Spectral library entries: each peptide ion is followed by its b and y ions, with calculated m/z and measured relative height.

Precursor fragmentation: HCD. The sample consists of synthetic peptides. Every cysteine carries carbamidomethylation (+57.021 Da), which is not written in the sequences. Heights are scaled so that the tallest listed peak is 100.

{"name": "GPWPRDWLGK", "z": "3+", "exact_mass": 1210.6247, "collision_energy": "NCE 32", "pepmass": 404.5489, "mz_values": [895.421, 871.478, 774.426, 709.342, 618.325, 577.809, 529.283, 503.298, 436.243, 387.716, 355.174, 341.161, 317.218, 204.134, 155.081, 147.113], "intensity_values": [2.0, 20.0, 4.0, 2.0, 2.0, 2.0, 47.0, 9.0, 100.0, 3.0, 1.0, 3.0, 11.0, 61.0, 49.0, 32.0], "ann": ["b7", "y7", "y6", "b6", "y5", "y9^2", "y8^2", "y4", "y7^2", "y6^2", "b6^2", "b3", "y3", "y2", "b2", "y1"]}

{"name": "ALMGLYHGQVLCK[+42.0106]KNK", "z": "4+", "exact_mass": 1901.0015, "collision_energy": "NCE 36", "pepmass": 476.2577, "mz_values": [1253.678, 1116.619, 1059.598, 931.539, 859.447, 832.471, 793.927, 786.397, 765.417, 719.387, 708.874, 627.343, 559.356, 558.813, 529.621, 510.613, 472.919, 466.273, 422.213, 418.564, 416.739, 389.251, 360.197, 261.156, 185.128, 147.113], "intensity_values": [9.0, 61.0, 7.0, 26.0, 8.0, 59.0, 55.0, 3.0, 4.0, 91.0, 36.0, 100.0, 37.0, 27.0, 16.0, 3.0, 12.0, 3.0, 16.0, 18.0, 13.0, 36.0, 11.0, 55.0, 70.0, 22.0], "ann": ["y10", "y9", "y8", "y7", "y14^2", "y6", "y13^2", "b7", "y12^2", "y5", "y11^2", "y10^2", "y4", "y9^2", "y13^3", "y12^3", "y11^3", "y7^2", "b8^2", "y10^3", "y6^2", "y3", "y5^2", "y2", "b2", "y1"]}

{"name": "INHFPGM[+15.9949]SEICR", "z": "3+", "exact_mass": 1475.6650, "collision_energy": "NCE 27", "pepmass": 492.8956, "mz_values": [965.418, 813.371, 682.298, 666.336, 664.308, 577.276, 515.227, 512.262, 450.705, 448.234, 407.189, 365.193, 335.150, 333.672, 332.658, 228.134, 224.620, 175.119], "intensity_values": [12.0, 7.0, 23.0, 35.0, 100.0, 30.0, 7.0, 38.0, 9.0, 85.0, 11.0, 25.0, 33.0, 12.0, 6.0, 5.0, 9.0, 15.0], "ann": ["y8", "b7", "y11^2", "b6", "y5", "y4", "b9^2", "b4", "b8^2", "y3", "b7^2", "b3", "y2", "b6^2", "y5^2", "b2", "y3^2", "y1"]}

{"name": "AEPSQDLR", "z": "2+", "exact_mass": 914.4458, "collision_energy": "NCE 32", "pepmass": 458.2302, "mz_values": [715.373, 618.321, 531.289, 403.230, 358.190, 288.203, 201.087, 175.119], "intensity_values": [100.0, 60.0, 19.0, 7.0, 85.0, 58.0, 23.0, 8.0], "ann": ["y6", "y5", "y4", "y3", "y6^2", "y2", "b2", "y1"]}

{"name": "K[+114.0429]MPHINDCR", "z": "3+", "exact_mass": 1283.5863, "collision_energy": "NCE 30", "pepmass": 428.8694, "mz_values": [1042.456, 911.415, 814.362, 677.304, 608.297, 564.219, 521.732, 456.211, 450.177, 407.685, 374.186, 339.155, 335.150, 304.652, 236.123, 175.119], "intensity_values": [1.0, 18.0, 8.0, 33.0, 3.0, 40.0, 15.0, 100.0, 7.0, 43.0, 1.0, 4.0, 44.0, 1.0, 2.0, 3.0], "ann": ["y8", "y7", "y6", "y5", "b4", "y4", "y8^2", "y7^2", "y3", "y6^2", "b2", "y5^2", "y2", "b4^2", "b3^2", "y1"]}